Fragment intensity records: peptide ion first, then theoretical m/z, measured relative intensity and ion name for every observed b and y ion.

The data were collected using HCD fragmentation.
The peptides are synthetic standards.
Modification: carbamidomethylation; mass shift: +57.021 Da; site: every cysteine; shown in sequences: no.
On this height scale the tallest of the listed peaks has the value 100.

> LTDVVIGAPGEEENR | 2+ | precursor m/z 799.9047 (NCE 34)
```
m/z = 175.12; rel_int = 12; ann = y1
m/z = 215.14; rel_int = 10; ann = b2
m/z = 289.16; rel_int = 10; ann = y2
m/z = 330.17; rel_int = 38; ann = b3
m/z = 415.69; rel_int = 3; ann = y7^2
m/z = 418.20; rel_int = 5; ann = y3
m/z = 429.23; rel_int = 29; ann = b4
m/z = 528.30; rel_int = 12; ann = b5
m/z = 547.25; rel_int = 7; ann = y4
m/z = 733.31; rel_int = 3; ann = y6
m/z = 830.36; rel_int = 77; ann = y7
m/z = 901.40; rel_int = 19; ann = y8
m/z = 958.42; rel_int = 100; ann = y9
m/z = 1071.51; rel_int = 82; ann = y10
m/z = 1170.57; rel_int = 39; ann = y11
m/z = 1269.64; rel_int = 3; ann = y12
m/z = 1384.67; rel_int = 3; ann = y13
```

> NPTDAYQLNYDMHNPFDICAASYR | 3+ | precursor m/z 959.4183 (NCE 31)
```
m/z = 175.12; rel_int = 16; ann = y1
m/z = 212.10; rel_int = 42; ann = b2
m/z = 313.15; rel_int = 11; ann = b3
m/z = 338.18; rel_int = 6; ann = y2
m/z = 364.16; rel_int = 3; ann = y6^2
m/z = 425.21; rel_int = 12; ann = y3
m/z = 428.18; rel_int = 22; ann = b4
m/z = 496.25; rel_int = 10; ann = y4
m/z = 499.21; rel_int = 21; ann = b5
m/z = 567.29; rel_int = 13; ann = y5
m/z = 600.28; rel_int = 8; ann = y10^2
m/z = 657.30; rel_int = 3; ann = y11^2
m/z = 662.28; rel_int = 8; ann = b6
m/z = 725.83; rel_int = 8; ann = y12^2
m/z = 727.32; rel_int = 27; ann = y6
m/z = 782.33; rel_int = 5; ann = b13^2
m/z = 790.34; rel_int = 3; ann = b7
m/z = 791.35; rel_int = 11; ann = y13^2
m/z = 839.35; rel_int = 2; ann = b14^2
m/z = 840.40; rel_int = 40; ann = y7
m/z = 848.86; rel_int = 4; ann = y14^2
m/z = 903.42; rel_int = 8; ann = b8
m/z = 930.40; rel_int = 7; ann = y15^2
m/z = 955.43; rel_int = 20; ann = y8
m/z = 987.42; rel_int = 19; ann = y16^2
m/z = 1017.46; rel_int = 3; ann = b9
m/z = 1043.96; rel_int = 27; ann = y17^2
m/z = 1102.50; rel_int = 7; ann = y9
m/z = 1107.99; rel_int = 12; ann = y18^2
m/z = 1155.48; rel_int = 1; ann = b19^2
m/z = 1189.52; rel_int = 16; ann = y19^2
m/z = 1199.55; rel_int = 100; ann = y10
m/z = 1225.04; rel_int = 10; ann = y20^2
m/z = 1226.52; rel_int = 1; ann = b21^2
m/z = 1282.55; rel_int = 13; ann = y21^2
m/z = 1295.55; rel_int = 1; ann = b11
m/z = 1313.59; rel_int = 31; ann = y11
m/z = 1333.08; rel_int = 4; ann = y22^2
m/z = 1381.60; rel_int = 2; ann = y23^2
m/z = 1426.59; rel_int = 1; ann = b12
m/z = 1450.65; rel_int = 9; ann = y12
m/z = 1563.65; rel_int = 1; ann = b13
m/z = 1581.69; rel_int = 9; ann = y13
m/z = 1677.70; rel_int = 1; ann = b14
m/z = 1696.72; rel_int = 3; ann = y14
m/z = 1859.78; rel_int = 3; ann = y15
m/z = 1973.83; rel_int = 1; ann = y16
```

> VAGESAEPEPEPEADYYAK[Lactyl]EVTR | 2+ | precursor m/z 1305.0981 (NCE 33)
```
m/z = 171.11; rel_int = 12; ann = b2
m/z = 175.12; rel_int = 25; ann = y1
m/z = 228.13; rel_int = 12; ann = b3
m/z = 357.18; rel_int = 21; ann = b4
m/z = 504.28; rel_int = 18; ann = y4
m/z = 515.25; rel_int = 23; ann = b6
m/z = 704.39; rel_int = 32; ann = y5
m/z = 757.36; rel_int = 32; ann = y12^2
m/z = 775.43; rel_int = 22; ann = y6
m/z = 870.41; rel_int = 20; ann = y14^2
m/z = 938.49; rel_int = 19; ann = y7
m/z = 1101.56; rel_int = 76; ann = y8
m/z = 1216.58; rel_int = 17; ann = y9
m/z = 1287.62; rel_int = 36; ann = y10
m/z = 1513.72; rel_int = 100; ann = y12
m/z = 1739.81; rel_int = 68; ann = y14
m/z = 1965.91; rel_int = 50; ann = y16
```

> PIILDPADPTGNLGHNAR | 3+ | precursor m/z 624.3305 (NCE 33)
```
m/z = 175.12; rel_int = 9; ann = y1
m/z = 211.14; rel_int = 84; ann = b2
m/z = 246.16; rel_int = 4; ann = y2
m/z = 249.13; rel_int = 2; ann = y4^2
m/z = 277.64; rel_int = 2; ann = y5^2
m/z = 324.23; rel_int = 39; ann = b3
m/z = 334.19; rel_int = 2; ann = y6^2
m/z = 360.20; rel_int = 10; ann = y3
m/z = 391.21; rel_int = 2; ann = y7^2
m/z = 419.72; rel_int = 6; ann = y8^2
m/z = 437.31; rel_int = 8; ann = b4
m/z = 470.24; rel_int = 5; ann = y9^2
m/z = 497.26; rel_int = 9; ann = y4
m/z = 518.77; rel_int = 60; ann = y10^2
m/z = 552.34; rel_int = 26; ann = b5
m/z = 554.28; rel_int = 39; ann = y5
m/z = 576.28; rel_int = 17; ann = y11^2
m/z = 611.80; rel_int = 3; ann = y12^2
m/z = 649.39; rel_int = 1; ann = b6
m/z = 660.33; rel_int = 61; ann = y13^2
m/z = 667.36; rel_int = 16; ann = y6
m/z = 717.84; rel_int = 9; ann = y14^2
m/z = 720.43; rel_int = 2; ann = b7
m/z = 774.38; rel_int = 7; ann = y15^2
m/z = 781.41; rel_int = 10; ann = y7
m/z = 830.92; rel_int = 3; ann = y16^2
m/z = 835.46; rel_int = 13; ann = b8
m/z = 838.43; rel_int = 33; ann = y8
m/z = 939.48; rel_int = 19; ann = y9
m/z = 1033.56; rel_int = 1; ann = b10
m/z = 1036.53; rel_int = 100; ann = y10
m/z = 1090.58; rel_int = 1; ann = b11
m/z = 1151.56; rel_int = 18; ann = y11
m/z = 1204.62; rel_int = 1; ann = b12
m/z = 1222.59; rel_int = 7; ann = y12
m/z = 1319.65; rel_int = 11; ann = y13
m/z = 1434.67; rel_int = 3; ann = y14
```

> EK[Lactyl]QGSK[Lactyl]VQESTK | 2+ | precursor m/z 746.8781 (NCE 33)
```
m/z = 147.11; rel_int = 11; ann = y1
m/z = 248.16; rel_int = 10; ann = y2
m/z = 330.17; rel_int = 30; ann = b2
m/z = 335.19; rel_int = 28; ann = y3
m/z = 458.22; rel_int = 8; ann = b3
m/z = 464.24; rel_int = 27; ann = y4
m/z = 489.76; rel_int = 1; ann = y8^2
m/z = 515.25; rel_int = 1; ann = b4
m/z = 518.27; rel_int = 1; ann = y9^2
m/z = 582.30; rel_int = 3; ann = y10^2
m/z = 592.29; rel_int = 43; ann = y5
m/z = 602.28; rel_int = 1; ann = b5
m/z = 682.36; rel_int = 4; ann = y11^2
m/z = 691.36; rel_int = 40; ann = y6
m/z = 802.39; rel_int = 1; ann = b6
m/z = 891.48; rel_int = 22; ann = y7
m/z = 901.46; rel_int = 2; ann = b7
m/z = 978.51; rel_int = 21; ann = y8
m/z = 1035.53; rel_int = 100; ann = y9
m/z = 1163.59; rel_int = 45; ann = y10
```

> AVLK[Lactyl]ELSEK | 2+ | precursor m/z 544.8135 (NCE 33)
```
m/z = 147.11; rel_int = 23; ann = y1
m/z = 171.11; rel_int = 41; ann = b2
m/z = 276.16; rel_int = 6; ann = y2
m/z = 284.20; rel_int = 4; ann = b3
m/z = 363.19; rel_int = 24; ann = y3
m/z = 403.22; rel_int = 5; ann = y6^2
m/z = 459.76; rel_int = 30; ann = y7^2
m/z = 476.27; rel_int = 23; ann = y4
m/z = 484.31; rel_int = 1; ann = b4
m/z = 509.29; rel_int = 2; ann = y8^2
m/z = 605.31; rel_int = 46; ann = y5
m/z = 613.36; rel_int = 2; ann = b5
m/z = 805.43; rel_int = 71; ann = y6
m/z = 918.51; rel_int = 100; ann = y7
m/z = 1017.58; rel_int = 4; ann = y8
```

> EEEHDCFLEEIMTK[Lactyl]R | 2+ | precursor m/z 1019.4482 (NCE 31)
```
m/z = 175.12; rel_int = 100; ann = y1
m/z = 259.09; rel_int = 9; ann = b2
m/z = 375.24; rel_int = 16; ann = y2
m/z = 476.28; rel_int = 43; ann = y3
m/z = 525.19; rel_int = 49; ann = b4
m/z = 530.71; rel_int = 5; ann = b8^2
m/z = 546.29; rel_int = 5; ann = y8^2
m/z = 607.32; rel_int = 50; ann = y4
m/z = 640.22; rel_int = 19; ann = b5
m/z = 720.41; rel_int = 15; ann = y5
m/z = 825.88; rel_int = 6; ann = y12^2
m/z = 849.45; rel_int = 68; ann = y6
m/z = 978.49; rel_int = 78; ann = y7
m/z = 1091.58; rel_int = 53; ann = y8
m/z = 1238.64; rel_int = 37; ann = y9
m/z = 1398.68; rel_int = 6; ann = y10
m/z = 1779.80; rel_int = 2; ann = y13
```

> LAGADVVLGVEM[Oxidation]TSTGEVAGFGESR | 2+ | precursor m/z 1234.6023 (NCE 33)
```
m/z = 175.12; rel_int = 100; ann = y1
m/z = 262.15; rel_int = 62; ann = y2
m/z = 428.21; rel_int = 53; ann = b5
m/z = 448.22; rel_int = 58; ann = y4
m/z = 527.28; rel_int = 81; ann = b6
m/z = 595.28; rel_int = 24; ann = y5
m/z = 626.35; rel_int = 48; ann = b7
m/z = 652.30; rel_int = 78; ann = y6
m/z = 723.34; rel_int = 91; ann = y7
m/z = 796.46; rel_int = 28; ann = b9
m/z = 822.41; rel_int = 45; ann = y8
m/z = 1008.47; rel_int = 42; ann = y10
m/z = 1109.52; rel_int = 58; ann = y11
m/z = 1196.55; rel_int = 60; ann = y12
m/z = 1297.60; rel_int = 47; ann = y13
m/z = 1573.68; rel_int = 70; ann = y15
m/z = 1729.77; rel_int = 61; ann = y17
m/z = 1842.85; rel_int = 63; ann = y18
```

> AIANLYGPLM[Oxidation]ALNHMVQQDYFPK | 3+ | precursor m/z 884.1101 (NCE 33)
```
m/z = 147.11; rel_int = 51; ann = y1
m/z = 185.13; rel_int = 44; ann = b2
m/z = 244.17; rel_int = 100; ann = y2
m/z = 256.17; rel_int = 13; ann = b3
m/z = 370.21; rel_int = 32; ann = b4
m/z = 391.23; rel_int = 24; ann = y3
m/z = 483.29; rel_int = 14; ann = b5
m/z = 925.44; rel_int = 13; ann = y7
m/z = 1406.65; rel_int = 13; ann = y11
```

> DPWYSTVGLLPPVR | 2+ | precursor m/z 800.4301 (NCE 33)
```
m/z = 175.12; rel_int = 15; ann = y1
m/z = 213.09; rel_int = 24; ann = b2
m/z = 371.24; rel_int = 5; ann = y3
m/z = 399.17; rel_int = 54; ann = b3
m/z = 468.29; rel_int = 88; ann = y4
m/z = 562.23; rel_int = 14; ann = b4
m/z = 581.38; rel_int = 19; ann = y5
m/z = 649.26; rel_int = 5; ann = b5
m/z = 694.46; rel_int = 8; ann = y6
m/z = 750.31; rel_int = 2; ann = b6
m/z = 751.48; rel_int = 62; ann = y7
m/z = 850.55; rel_int = 25; ann = y8
m/z = 906.40; rel_int = 5; ann = b8
m/z = 951.60; rel_int = 28; ann = y9
m/z = 1038.63; rel_int = 100; ann = y10
m/z = 1201.69; rel_int = 62; ann = y11
m/z = 1387.77; rel_int = 15; ann = y12
```

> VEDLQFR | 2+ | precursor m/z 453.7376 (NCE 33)
```
m/z = 175.12; rel_int = 33; ann = y1
m/z = 229.12; rel_int = 25; ann = b2
m/z = 322.19; rel_int = 15; ann = y2
m/z = 344.15; rel_int = 10; ann = b3
m/z = 450.25; rel_int = 13; ann = y3
m/z = 563.33; rel_int = 52; ann = y4
m/z = 678.36; rel_int = 100; ann = y5
m/z = 807.40; rel_int = 59; ann = y6
```

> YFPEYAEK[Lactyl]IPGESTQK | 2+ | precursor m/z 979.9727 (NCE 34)
```
m/z = 147.11; rel_int = 18; ann = y1
m/z = 275.17; rel_int = 2; ann = y2
m/z = 311.14; rel_int = 5; ann = b2
m/z = 376.22; rel_int = 9; ann = y3
m/z = 463.25; rel_int = 14; ann = y4
m/z = 649.32; rel_int = 6; ann = y6
m/z = 746.37; rel_int = 100; ann = y7
m/z = 771.33; rel_int = 2; ann = b6
m/z = 792.37; rel_int = 5; ann = b13^2
m/z = 859.45; rel_int = 16; ann = y8
m/z = 900.38; rel_int = 3; ann = b7
m/z = 1059.57; rel_int = 6; ann = y9
m/z = 1188.61; rel_int = 5; ann = y10
m/z = 1213.58; rel_int = 2; ann = b9
m/z = 1259.65; rel_int = 7; ann = y11
m/z = 1422.71; rel_int = 4; ann = y12
```